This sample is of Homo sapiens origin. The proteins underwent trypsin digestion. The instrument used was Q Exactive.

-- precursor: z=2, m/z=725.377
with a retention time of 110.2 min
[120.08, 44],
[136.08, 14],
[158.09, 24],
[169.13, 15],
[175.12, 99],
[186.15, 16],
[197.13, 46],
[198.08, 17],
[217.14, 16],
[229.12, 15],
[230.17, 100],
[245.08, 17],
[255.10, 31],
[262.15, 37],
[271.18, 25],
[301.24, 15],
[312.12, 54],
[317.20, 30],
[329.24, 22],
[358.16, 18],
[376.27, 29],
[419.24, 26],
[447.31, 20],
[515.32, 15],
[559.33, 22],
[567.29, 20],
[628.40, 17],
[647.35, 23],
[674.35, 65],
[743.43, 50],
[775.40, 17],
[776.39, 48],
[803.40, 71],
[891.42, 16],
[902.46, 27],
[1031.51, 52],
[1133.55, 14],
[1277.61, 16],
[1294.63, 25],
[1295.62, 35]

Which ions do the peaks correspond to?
{"175.12": "y1", "419.24": "y3", "647.35": "y5", "776.39": "y6", "891.42": "y7", "1133.55": "y9", "317.20": "b1", "559.33": "b3", "674.35": "b4", "803.40": "b5", "902.46": "b6", "1031.51": "b7", "158.09": "y1-NH3", "271.18": "y2-NH3", "775.40": "a5", "229.12": "Q[+0.9840]V internal", "245.08": "ED internal", "358.16": "LED internal", "230.17": "tag ion"}

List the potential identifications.
[+229.1629]-SLEDQ[+0.9840]VEMLR (99%)

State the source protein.
Glucosidase 2 subunit beta (PRKCSH, P14314), residues 168 to 177.

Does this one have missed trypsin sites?
Zero.

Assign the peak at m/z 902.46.
You are looking at b6 at m/z 902.46, which corresponds to the first 6 residues (SLEDQV), charge 1+.